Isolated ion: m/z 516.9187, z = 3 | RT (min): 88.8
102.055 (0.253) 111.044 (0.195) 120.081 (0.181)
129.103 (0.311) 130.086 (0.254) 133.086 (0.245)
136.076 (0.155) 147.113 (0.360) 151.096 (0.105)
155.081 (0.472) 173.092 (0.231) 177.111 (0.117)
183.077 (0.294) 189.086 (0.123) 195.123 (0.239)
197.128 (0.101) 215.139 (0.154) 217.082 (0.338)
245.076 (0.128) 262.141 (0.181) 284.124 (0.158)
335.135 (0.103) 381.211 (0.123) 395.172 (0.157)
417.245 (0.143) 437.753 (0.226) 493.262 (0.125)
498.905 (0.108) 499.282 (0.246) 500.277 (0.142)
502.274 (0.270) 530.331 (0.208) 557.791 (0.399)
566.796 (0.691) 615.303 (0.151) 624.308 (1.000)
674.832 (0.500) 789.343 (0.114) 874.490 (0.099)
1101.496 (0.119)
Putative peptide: EATDEELERTLDK
Estimated probability: 99%
Other possibilities: -
Modified residues: none | Theoretical neutral mass: 1547.7315 Da | Share of listed intensity explained: 67% | Cleavages seen: 8 of 12 | Protein match: Cullin-4A (CUL4A, Q13619) | Position in protein: 423-435 | Order taken from the database: E1-A2, E8-L11
Ion assignments: 102.055 (a1), 129.103 (y1-H2O), 130.086 (y1-NH3), 147.113 (y1), 173.092 (a2), 183.077 (b2-H2O), 189.086 (TD-CO internal), 197.128 (TL-H2O internal), 215.139 (TL internal), 217.082 (TD internal), 245.076 (DE internal), 262.141 (y2), 284.124 (b3-H2O), 381.211 (y6²⁺), 437.753 (y7²⁺), 502.274 (y8²⁺), 557.791 (y9-H2O²⁺), 566.796 (y9²⁺), 615.303 (y10-H2O²⁺), 624.308 (y10²⁺), 674.832 (y11²⁺), 874.490 (y7)

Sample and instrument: The sample was prepared from Homo sapiens. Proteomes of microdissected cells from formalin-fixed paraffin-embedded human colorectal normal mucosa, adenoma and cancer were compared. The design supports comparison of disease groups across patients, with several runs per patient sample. Conditions of this sample: material: colorectal tissue, microdissected cells (FFPE); clinical group: cancer. The protein sample was treated with trypsin for digestion. Peptide fragmentation: HCD.